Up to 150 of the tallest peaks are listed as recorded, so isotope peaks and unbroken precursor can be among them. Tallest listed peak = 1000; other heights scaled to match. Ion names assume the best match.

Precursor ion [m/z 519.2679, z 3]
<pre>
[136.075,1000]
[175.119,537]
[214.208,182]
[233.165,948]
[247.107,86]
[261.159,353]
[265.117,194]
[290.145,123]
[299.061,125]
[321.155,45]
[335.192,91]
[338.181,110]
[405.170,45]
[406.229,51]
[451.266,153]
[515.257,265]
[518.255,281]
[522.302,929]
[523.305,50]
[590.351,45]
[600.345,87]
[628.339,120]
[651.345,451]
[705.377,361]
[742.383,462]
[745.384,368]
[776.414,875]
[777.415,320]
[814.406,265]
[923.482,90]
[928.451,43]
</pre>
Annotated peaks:
y1 175.12
y2 338.18
y3 451.27
y4 522.30
y5 651.35
y6 814.41
y7 928.45
b4 515.26
b5 628.34
b6 742.38
y2-NH3 321.16
a5 600.35
imm(Y) 136.08
y4 isotope 523.31
First choice: QRETINYEAIYR
P(correct): 0.99
Elemental formula: C68H106N20O22
Calculated mass: 1554.7791 Da
Precursor mass error: +1.8 ppm
Intensity explained: 50%
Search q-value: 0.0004
Measured neutral mass: 1554.782 Da

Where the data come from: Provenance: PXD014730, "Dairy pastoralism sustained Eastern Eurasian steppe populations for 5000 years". The sample: organism: Homo sapiens (ancient); material: dental calculus; extract: demineralized, SP3 protein extraction. The peptides come from proteins digested with trypsin. Instrument for these spectra: Q Exactive.